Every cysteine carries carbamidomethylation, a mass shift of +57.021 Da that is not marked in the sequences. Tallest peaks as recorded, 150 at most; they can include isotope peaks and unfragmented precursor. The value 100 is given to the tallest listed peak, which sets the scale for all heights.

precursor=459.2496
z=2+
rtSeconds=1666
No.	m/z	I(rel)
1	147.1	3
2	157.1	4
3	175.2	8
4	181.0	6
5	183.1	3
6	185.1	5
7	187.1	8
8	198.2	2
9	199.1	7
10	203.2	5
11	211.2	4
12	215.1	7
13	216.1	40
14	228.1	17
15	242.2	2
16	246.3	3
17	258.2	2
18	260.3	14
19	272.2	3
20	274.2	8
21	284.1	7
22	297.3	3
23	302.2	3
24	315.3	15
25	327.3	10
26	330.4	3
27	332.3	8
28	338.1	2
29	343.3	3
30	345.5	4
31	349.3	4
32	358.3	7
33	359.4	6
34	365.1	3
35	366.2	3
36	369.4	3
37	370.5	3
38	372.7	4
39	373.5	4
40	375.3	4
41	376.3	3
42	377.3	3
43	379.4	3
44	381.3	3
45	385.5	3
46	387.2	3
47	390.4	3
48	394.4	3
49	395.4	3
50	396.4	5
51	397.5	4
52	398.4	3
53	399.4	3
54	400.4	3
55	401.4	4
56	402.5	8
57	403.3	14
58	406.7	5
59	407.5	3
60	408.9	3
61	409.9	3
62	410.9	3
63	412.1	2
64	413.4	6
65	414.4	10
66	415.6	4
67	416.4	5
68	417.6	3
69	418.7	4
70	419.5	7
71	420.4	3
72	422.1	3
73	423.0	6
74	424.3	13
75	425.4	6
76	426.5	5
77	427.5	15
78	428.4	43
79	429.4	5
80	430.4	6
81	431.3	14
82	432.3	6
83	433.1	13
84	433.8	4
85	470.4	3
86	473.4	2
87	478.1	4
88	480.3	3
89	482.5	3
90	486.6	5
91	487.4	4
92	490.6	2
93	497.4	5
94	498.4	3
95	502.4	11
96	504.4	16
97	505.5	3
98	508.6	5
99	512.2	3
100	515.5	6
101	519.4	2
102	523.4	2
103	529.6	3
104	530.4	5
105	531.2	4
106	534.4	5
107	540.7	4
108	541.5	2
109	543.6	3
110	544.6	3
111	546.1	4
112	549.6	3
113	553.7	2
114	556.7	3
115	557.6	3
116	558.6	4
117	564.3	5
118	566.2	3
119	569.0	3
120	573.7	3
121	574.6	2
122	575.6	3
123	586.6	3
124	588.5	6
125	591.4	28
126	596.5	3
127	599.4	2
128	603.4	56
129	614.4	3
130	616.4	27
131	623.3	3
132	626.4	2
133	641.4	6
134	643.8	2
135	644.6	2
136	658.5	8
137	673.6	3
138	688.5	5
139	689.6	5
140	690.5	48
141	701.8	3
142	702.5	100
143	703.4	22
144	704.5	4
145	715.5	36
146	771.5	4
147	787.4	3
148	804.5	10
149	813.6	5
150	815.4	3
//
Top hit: SQVVEDLK (confidence 99%)
PTMs: none
Formula: C39H68N10O15
Intensity explained: 27%
Cleavages seen: 6 of 7
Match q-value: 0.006
Residues whose order the peaks leave open: S1-Q2
Fragment annotation: 260.3 = y2 +LK, 375.3 = y3 +D, 504.4 = y4 +E, 603.4 = y5 +V, 702.5 = y6 +V, 216.1 = b2 +SQ, 315.3 = b3 +V, 414.4 = b4 +V, 771.5 = b7 +EDL, 198.2 = b2-H2O, 297.3 = b3-H2O, 505.5 = y4 isotope, 703.4 = y6 isotope

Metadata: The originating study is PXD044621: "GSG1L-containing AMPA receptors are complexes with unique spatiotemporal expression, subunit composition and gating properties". Material from Rattus norvegicus was analysed. Conditions of this sample: material: brain membranes; extract: affinity purified protein complexes, in-gel tryptic digest. The protease here was trypsin. The data come from LTQ Orbitrap Elite. Fragment m/z values are accurate only to about 0.5.